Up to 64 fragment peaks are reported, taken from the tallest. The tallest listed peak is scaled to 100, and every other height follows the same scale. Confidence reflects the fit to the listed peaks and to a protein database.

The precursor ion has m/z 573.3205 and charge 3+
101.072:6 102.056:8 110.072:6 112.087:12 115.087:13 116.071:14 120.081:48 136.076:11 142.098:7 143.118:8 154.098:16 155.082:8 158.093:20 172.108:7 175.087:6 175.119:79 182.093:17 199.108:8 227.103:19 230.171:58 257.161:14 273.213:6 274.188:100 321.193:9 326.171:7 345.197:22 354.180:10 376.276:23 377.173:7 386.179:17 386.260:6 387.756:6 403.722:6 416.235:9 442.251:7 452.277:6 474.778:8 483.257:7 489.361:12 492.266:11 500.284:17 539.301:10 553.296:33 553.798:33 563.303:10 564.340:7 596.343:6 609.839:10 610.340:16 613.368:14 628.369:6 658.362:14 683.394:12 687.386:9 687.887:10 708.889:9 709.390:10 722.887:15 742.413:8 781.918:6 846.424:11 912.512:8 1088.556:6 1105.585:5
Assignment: [+229.1629]-DFASRGIEIPEVR
Chance of being right: 99%
PTMs: a TMT 6/10/11-plex tag on the N-terminus | Theoretical neutral mass: 1716.9362 Da | Bonds covered: 10 of 12 | From protein: Dihydrolipoyl dehydrogenase, mitochondrial (Dld, O08749) | Position in protein: 105-117 | Measured neutral mass: 1716.940 Da | Residues whose order the peaks leave open: S4-R5, G6-I7
Ion assignments: {"y_1": 175.12, "y_2": 274.19, "y_4": 500.28, "y_5": 613.37, "y_6": 742.41, "y_8": 912.51, "y_12(2+)": 687.39, "b_1": 345.20, "b_2": 492.27, "b_3": 563.30, "b_5(2+)": 403.72, "b_8": 1105.59, "b_8(2+)": 553.30, "b_9(2+)": 609.84, "b_10(2+)": 658.36, "b_11(2+)": 722.89, "y_1-NH3": 158.09, "y_2-NH3": 257.16, "y_4-NH3": 483.26, "y_5-NH3": 596.34, "b_6-NH3": 846.42, "b_8-NH3": 1088.56, "PE-CO internal": 199.11, "PE internal": 227.10, "PEV internal": 326.17, "immonium E": 102.06, "immonium R-NH3": 112.09, "immonium F": 120.08, "whole tag": 230.17, "b_8(2+) isotope": 553.80, "y_12(2+) isotope": 687.89}

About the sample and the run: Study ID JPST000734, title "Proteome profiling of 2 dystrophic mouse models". The sample was taken from Mus musculus. The proteins had been digested by trypsin. MS/MS on Q Exactive, fragmentation by HCD.